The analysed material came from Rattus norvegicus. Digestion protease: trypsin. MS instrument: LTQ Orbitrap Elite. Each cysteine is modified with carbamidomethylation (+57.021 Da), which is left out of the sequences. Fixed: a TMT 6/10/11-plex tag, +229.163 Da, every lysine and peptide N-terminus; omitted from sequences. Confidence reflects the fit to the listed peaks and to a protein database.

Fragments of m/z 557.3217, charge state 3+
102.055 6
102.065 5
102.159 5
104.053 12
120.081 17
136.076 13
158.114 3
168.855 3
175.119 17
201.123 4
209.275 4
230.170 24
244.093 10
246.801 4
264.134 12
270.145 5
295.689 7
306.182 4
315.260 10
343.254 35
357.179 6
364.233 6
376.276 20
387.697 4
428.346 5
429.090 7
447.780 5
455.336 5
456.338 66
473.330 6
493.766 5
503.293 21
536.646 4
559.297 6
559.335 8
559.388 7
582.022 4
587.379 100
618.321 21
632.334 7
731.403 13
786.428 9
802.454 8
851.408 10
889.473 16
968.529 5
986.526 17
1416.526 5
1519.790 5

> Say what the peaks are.
  175.119 y1
  503.293 y4
  618.321 y5
  731.403 y6
  889.473 y8
  986.526 y9
  493.766 y9++
  343.254 b1
  456.338 b2
  587.379 b3
  315.260 a1
  428.346 a2
  559.388 a3
  201.123 internal LS
  244.093 internal DQ
  357.179 internal LDQ
  104.053 imm. M
  230.170 whole tag

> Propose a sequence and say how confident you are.
IIMPPSALDQLSR (confident, 99%)

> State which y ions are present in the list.
y1, y4, y5, y6, y8 and y9.

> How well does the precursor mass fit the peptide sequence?
Theory gives m/z 557.3218; the error is then -0.2 ppm.

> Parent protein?
Ubiquitin recognition factor in ER-associated degradation protein 1 (Ufd1, Q9ES53), residues 46 to 58.

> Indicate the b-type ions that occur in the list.
b1, b2 and b3.